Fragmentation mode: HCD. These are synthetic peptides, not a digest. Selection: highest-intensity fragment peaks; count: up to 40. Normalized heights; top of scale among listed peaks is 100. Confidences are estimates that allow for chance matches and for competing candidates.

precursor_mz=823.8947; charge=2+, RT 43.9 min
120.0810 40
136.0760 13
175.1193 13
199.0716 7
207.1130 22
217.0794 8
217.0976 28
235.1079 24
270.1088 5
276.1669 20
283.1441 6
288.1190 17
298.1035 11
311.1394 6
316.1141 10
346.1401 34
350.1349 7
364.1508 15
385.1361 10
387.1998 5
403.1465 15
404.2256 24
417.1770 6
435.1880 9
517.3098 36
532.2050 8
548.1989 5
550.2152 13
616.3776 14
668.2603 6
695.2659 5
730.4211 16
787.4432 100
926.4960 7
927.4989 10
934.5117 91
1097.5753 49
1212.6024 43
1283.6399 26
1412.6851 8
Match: FSEADYFGNVLQTR, probability 99%
Molecular formula: C74H107N19O24; Monoisotopic mass: 1645.7736 Da; Precursor mass error: +0.7 ppm; Matched intensity: 93%; Observed mass: 1645.775 Da; Order not fixed by the main ion series: F1-S2
Identified fragments:
immonium F 120.0810
immonium Y 136.0760
y1+ 175.1193
a2+ 207.1130
b2-H2O+ 217.0976
b2+ 235.1079
SEA-H2O internal 270.1088
y2+ 276.1669
YF-CO internal 283.1441
SEA internal 288.1190
EAD-H2O internal 298.1035
YF internal 311.1394
EAD internal 316.1141
b3-H2O+ 346.1401
ADY internal 350.1349
b3+ 364.1508
y3-NH3+ 387.1998
SEAD internal 403.1465
y3+ 404.2256
b4-H2O+ 417.1770
b4+ 435.1880
y4+ 517.3098
b5-H2O+ 532.2050
b5+ 550.2152
y5+ 616.3776
b6-H2O+ 695.2659
y6+ 730.4211
y7+ 787.4432
y8+ 934.5117
y9+ 1097.5753
y10+ 1212.6024
y11+ 1283.6399
y12+ 1412.6851